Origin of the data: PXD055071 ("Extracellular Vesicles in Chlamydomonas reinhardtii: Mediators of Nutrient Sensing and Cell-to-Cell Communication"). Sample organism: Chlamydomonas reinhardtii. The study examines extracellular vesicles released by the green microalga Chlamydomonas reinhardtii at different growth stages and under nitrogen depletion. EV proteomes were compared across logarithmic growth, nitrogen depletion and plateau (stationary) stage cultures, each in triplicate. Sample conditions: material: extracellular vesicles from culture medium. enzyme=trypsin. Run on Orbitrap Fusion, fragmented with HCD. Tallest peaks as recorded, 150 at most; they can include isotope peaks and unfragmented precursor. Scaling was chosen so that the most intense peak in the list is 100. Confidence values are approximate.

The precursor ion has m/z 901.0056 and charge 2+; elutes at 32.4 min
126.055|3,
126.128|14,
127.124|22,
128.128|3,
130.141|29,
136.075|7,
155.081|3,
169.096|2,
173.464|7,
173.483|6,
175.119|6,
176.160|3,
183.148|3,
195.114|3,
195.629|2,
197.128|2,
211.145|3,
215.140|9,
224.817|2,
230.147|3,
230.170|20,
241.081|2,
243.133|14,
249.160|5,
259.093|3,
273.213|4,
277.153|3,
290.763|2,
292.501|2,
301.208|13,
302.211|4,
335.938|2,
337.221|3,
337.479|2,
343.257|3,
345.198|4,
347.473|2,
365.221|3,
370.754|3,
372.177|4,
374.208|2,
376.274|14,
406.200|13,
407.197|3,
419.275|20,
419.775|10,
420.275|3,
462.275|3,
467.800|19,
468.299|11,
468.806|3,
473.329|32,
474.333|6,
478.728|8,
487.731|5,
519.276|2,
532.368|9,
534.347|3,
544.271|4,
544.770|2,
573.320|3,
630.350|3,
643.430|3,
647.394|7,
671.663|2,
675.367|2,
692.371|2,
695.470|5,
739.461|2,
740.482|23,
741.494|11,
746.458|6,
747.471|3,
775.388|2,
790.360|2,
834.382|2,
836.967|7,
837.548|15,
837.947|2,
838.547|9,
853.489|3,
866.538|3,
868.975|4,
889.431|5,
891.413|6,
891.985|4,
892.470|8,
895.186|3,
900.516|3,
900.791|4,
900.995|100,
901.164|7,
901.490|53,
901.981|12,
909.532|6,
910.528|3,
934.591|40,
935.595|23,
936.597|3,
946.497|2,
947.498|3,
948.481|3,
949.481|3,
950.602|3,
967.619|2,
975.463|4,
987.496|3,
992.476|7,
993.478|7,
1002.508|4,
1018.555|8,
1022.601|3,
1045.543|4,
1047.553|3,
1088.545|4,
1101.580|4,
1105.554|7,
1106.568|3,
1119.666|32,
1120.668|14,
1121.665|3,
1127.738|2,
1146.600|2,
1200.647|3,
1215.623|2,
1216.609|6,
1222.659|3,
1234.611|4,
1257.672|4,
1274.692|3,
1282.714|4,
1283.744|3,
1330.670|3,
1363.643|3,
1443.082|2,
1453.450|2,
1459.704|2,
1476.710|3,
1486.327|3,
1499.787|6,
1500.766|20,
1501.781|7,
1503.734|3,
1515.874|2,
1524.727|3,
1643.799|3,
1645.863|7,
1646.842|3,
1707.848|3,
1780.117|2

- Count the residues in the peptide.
  Length: 13 residues.

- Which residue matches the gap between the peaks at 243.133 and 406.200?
  A gap of 163.067 fits tyrosine (Y), residue mass 163.063.

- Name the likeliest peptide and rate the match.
  LEYLYPLYVDGVK(+229.16)
Assignment confidence: near certain, 99%
Not ruled out: none close

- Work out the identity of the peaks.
  126.128 tag reporter | 127.124 tag reporter | 128.128 tag reporter | 130.141 tag reporter | 136.075 Y immonium | 215.140 a2 | 230.170 whole tag | 243.133 b2 | 374.208 internal-LYP | 376.274 y1 | 406.200 b3 | 519.276 b4 | 532.368 y3 | 647.394 y4 | 746.458 y5 | 891.985 parent-H2O²⁺ | 892.470 b7 | 900.995 parent²⁺ | 901.490 parent²⁺ 13C | 909.532 y6 | 910.528 y6 13C | 1022.601 y7 | 1119.666 y8 | 1120.668 y8 13C | 1121.665 y8 13C2 | 1282.714 y9

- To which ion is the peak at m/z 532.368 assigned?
  The annotation at m/z 532.368 is y3, which stands for the last 3 residues (GVK), charge 1+.

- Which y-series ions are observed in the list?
  y1, y3, y4, y5, y6, y7, y8 and y9.

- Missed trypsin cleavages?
  No site was missed.